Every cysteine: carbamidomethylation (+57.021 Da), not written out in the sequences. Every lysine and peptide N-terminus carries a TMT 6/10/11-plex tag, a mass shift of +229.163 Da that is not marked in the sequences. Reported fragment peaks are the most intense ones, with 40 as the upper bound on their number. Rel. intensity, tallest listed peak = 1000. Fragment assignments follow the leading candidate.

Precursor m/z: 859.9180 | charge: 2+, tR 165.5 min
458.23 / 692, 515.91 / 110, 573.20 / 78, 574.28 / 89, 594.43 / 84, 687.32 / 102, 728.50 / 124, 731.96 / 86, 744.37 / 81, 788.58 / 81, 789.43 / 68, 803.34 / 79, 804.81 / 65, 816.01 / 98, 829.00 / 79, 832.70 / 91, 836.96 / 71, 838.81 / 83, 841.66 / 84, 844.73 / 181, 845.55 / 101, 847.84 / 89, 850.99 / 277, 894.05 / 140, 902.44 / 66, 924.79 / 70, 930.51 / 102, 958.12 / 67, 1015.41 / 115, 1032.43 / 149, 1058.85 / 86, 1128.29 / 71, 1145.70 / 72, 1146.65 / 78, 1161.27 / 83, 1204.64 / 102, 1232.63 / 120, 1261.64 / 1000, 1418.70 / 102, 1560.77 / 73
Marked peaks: b9 at 1261.64, y4 at 458.23, p-H2O^2 at 850.99, y9 at 1032.43, y11 at 1232.63, y9-NH3 at 1015.41, y12 at 1418.70, b4 at 687.32, b6 at 930.51, b3 at 574.28, b5 at 744.37, y5 at 573.20, b8 at 1146.65, y10 at 1145.70, a6 at 902.44
Top hit: AWSLGWSEDGPER (99%)
Modifications: only the fixed ones; Mass error: -2.8 ppm; Matched intensity: 58%; Bonds covered: 8 of 12; Taxon: Rattus norvegicus

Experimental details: The sample material stems from Rattus norvegicus. The digest was prepared with trypsin. For these measurements the instrument was Orbitrap Fusion Lumos and fragmentation was done by CID. Fragment tolerance: 0.5 m/z.